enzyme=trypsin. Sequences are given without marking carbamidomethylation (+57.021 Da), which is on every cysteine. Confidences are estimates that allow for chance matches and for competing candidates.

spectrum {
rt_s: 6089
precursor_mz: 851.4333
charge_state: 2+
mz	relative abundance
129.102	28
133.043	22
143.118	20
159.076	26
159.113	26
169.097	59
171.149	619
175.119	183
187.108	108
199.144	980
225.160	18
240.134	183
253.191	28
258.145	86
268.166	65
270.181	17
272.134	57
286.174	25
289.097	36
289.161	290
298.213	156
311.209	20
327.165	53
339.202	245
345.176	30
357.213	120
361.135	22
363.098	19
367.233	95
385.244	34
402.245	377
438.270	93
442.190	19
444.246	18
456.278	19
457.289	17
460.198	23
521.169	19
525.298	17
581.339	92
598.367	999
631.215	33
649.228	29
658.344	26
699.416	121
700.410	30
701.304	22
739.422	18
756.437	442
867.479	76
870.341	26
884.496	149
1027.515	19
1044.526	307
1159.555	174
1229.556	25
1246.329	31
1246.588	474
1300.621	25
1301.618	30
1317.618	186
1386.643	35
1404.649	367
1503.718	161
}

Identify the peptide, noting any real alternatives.
* VVVSASDCQGTPVLNR | confident, 99%

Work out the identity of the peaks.
mz,ion
598.367,y5
199.144,b2
171.149,a2
1246.588,y11
756.437,y7
402.245,y3
1404.649,y13
1044.526,y9
289.161,y2
1317.618,y12
175.119,y1
240.134,int(VSA-H2O)
1159.555,y10
1503.718,y14
298.213,b3
884.496,y8
699.416,y6
357.213,int(VVSA)
187.108,int(VS)
367.233,b4-H2O
438.270,b5-H2O
581.339,y5-NH3
258.145,int(VSA)
268.166,int(VVS-H2O)
169.097,int(VS-H2O)
272.134,y2-NH3
289.097,int(CQ)
1386.643,y13-H2O
385.244,b4
1301.618,b13 M+1
345.176,int(VSAS)
159.076,int(SA)
658.344,b7
159.113,int(VS-CO)
1229.556,y11-NH3
286.174,int(VVS)
1300.621,b13
361.135,int(SASD)
133.043,imm(C(cam))
456.278,b5
363.098,int(SDC)
525.298,b6-H2O

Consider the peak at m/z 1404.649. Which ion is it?
The identity of the m/z 1404.649 peak is y13: the last 13 residues (SASDCQGTPVLNR), charge 1+.

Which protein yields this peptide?
Uncharacterized protein (CV728_00380, A0A0B2EVQ1, Helicobacter pylori), residues 250 to 265; number of other genes with the same peptide: 25.

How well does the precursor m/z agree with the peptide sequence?
Calculation gives m/z 851.4331, hence an error of +0.3 ppm.